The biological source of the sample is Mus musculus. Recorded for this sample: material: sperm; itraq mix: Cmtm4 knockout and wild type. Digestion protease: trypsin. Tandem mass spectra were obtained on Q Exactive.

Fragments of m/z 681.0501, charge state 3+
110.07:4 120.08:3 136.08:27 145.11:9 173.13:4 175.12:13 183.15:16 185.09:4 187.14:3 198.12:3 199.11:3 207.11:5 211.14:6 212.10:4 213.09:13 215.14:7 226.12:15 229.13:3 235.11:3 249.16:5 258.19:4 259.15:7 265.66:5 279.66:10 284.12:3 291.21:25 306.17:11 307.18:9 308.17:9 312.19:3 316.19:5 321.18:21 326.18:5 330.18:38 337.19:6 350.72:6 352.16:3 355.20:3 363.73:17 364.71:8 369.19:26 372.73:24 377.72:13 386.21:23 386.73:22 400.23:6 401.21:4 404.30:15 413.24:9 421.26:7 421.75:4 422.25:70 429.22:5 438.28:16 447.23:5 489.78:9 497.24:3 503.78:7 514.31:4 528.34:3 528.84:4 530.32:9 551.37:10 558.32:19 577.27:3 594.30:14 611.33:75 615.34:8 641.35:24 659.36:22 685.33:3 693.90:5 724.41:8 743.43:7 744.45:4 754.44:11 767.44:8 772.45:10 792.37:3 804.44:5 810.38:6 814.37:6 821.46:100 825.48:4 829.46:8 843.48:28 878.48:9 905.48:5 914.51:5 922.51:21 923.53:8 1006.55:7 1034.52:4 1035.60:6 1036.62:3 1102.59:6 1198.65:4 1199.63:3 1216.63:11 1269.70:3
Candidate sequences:
#1 [+144.1021]-IYHTIAYLTPLPQPNR: confident, 99%
PTMs: an iTRAQ 4-plex tag on the N-terminus | Molecular formula: C93[13C]3H149N24[15N]O24 | Monoisotopic mass: 2040.1278 Da | Mass error: +0.3 ppm | Bond coverage: 13 of 15 | From protein: Microsomal glutathione S-transferase 1 (Mgst1, Q91VS7) | Residues the ladder does not order: P12-Q13, P14-N15
Peak identities: y1 at 175.12 | y3 at 386.21 | y5 at 611.33 | y5^2 at 306.17 | y6 at 724.41 | y7 at 821.46 | y8 at 922.51 | y9 at 1035.60 | y10 at 1198.65 | y11 at 1269.70 | b1 at 258.19 | b2 at 421.26 | b3 at 558.32 | b3^2 at 279.66 | b4 at 659.36 | b4^2 at 330.18 | b5 at 772.45 | b5^2 at 386.73 | b6 at 843.48 | b6^2 at 422.25 | b7 at 1006.55 | b7^2 at 503.78 | y3-NH3 at 369.19 | y4-NH3 at 497.24 | y5-NH3 at 594.30 | y7-NH3 at 804.44 | y8-NH3 at 905.48 | b4-H2O at 641.35 | b4-H2O^2 at 321.18 | b5-H2O at 754.44 | b5-H2O^2 at 377.72 | b6-H2O at 825.48 | b6-H2O^2 at 413.24 | a3 at 530.32 | a5 at 744.45 | int(PL-CO) at 183.15 | int(TI-CO) at 187.14 | int(PQ-CO) at 198.12 | int(TP) at 199.11 | int(AY-CO) at 207.11 | int(PL) at 211.14 | int(PN) at 212.10 | int(TI) at 215.14 | int(PQ) at 226.12 | int(AY) at 235.11 | int(LTP) at 312.19 | imm(H) at 110.07 | imm(Y) at 136.08 | tag ion at 145.11